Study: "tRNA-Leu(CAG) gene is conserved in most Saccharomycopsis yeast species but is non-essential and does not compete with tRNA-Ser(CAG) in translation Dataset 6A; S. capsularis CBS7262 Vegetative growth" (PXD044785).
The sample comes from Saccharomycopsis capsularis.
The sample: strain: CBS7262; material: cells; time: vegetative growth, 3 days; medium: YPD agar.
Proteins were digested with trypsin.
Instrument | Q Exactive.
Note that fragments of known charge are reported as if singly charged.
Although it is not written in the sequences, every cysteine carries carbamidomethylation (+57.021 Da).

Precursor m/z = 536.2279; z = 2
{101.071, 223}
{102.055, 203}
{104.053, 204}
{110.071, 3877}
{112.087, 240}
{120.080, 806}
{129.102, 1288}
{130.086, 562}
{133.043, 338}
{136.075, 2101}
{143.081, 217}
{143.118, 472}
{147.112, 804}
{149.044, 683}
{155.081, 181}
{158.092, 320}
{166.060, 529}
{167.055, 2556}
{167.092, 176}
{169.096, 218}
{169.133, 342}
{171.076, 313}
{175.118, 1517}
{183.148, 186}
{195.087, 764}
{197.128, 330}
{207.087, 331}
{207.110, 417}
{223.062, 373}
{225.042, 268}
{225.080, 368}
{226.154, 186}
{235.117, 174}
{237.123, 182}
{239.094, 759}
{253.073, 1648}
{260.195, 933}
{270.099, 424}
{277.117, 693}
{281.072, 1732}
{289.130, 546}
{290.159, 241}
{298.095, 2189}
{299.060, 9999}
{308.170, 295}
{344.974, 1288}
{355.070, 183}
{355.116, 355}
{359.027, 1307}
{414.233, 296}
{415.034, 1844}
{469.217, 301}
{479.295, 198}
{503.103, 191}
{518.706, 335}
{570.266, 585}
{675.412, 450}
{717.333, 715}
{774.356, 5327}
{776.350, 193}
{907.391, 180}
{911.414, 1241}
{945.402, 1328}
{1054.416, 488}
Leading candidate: CHGFTYMR
Confidence: near certain, 99%
Modifications: only the fixed ones
Elemental formula: C46H66N14O12S2
Theoretical neutral mass: 1070.4426 Da
Precursor mass error: -1.3 ppm
Backbone bonds with an ion: 6 of 7
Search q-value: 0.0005
Source protein: Pyruvate dehydrogenase E1 component subunit alpha (DASC09_014810, A0AAV5QHQ6)
Neutral mass: 1070.441 Da
Residues whose order the peaks leave open: Y6-M7
Ions assigned:
{101.071, 223} [unknown]
{102.055, 203} [unknown]
{104.053, 204} [immonium M]
{110.071, 3877} [immonium H]
{112.087, 240} [immonium R-NH3]
{120.080, 806} [immonium F]
{129.102, 1288} [unknown]
{130.086, 562} [unknown]
{133.043, 338} [a1]
{136.075, 2101} [immonium Y]
{143.081, 217} [unknown]
{143.118, 472} [unknown]
{147.112, 804} [unknown]
{149.044, 683} [unknown]
{155.081, 181} [unknown]
{158.092, 320} [y1-NH3]
{166.060, 529} [unknown]
{167.055, 2556} [unknown]
{167.092, 176} [unknown]
{169.096, 218} [unknown]
{169.133, 342} [unknown]
{171.076, 313} [unknown]
{175.118, 1517} [y1]
{183.148, 186} [unknown]
{195.087, 764} [unknown]
{197.128, 330} [unknown]
{207.087, 331} [unknown]
{207.110, 417} [unknown]
{223.062, 373} [unknown]
{225.042, 268} [unknown]
{225.080, 368} [unknown]
{226.154, 186} [unknown]
{235.117, 174} [unknown]
{237.123, 182} [unknown]
{239.094, 759} [unknown]
{253.073, 1648} [unknown]
{260.195, 933} [unknown]
{270.099, 424} [a2]
{277.117, 693} [unknown]
{281.072, 1732} [unknown]
{289.130, 546} [y2-NH3]
{290.159, 241} [unknown]
{298.095, 2189} [b2]
{299.060, 9999} [unknown]
{308.170, 295} [unknown]
{344.974, 1288} [unknown]
{355.070, 183} [unknown]
{355.116, 355} [b3]
{359.027, 1307} [unknown]
{414.233, 296} [unknown]
{415.034, 1844} [unknown]
{469.217, 301} [y3]
{479.295, 198} [unknown]
{503.103, 191} [unknown]
{518.706, 335} [unknown]
{570.266, 585} [y4]
{675.412, 450} [unknown]
{717.333, 715} [y5]
{774.356, 5327} [y6]
{776.350, 193} [unknown]
{907.391, 180} [unknown]
{911.414, 1241} [y7]
{945.402, 1328} [unknown]
{1054.416, 488} [unknown]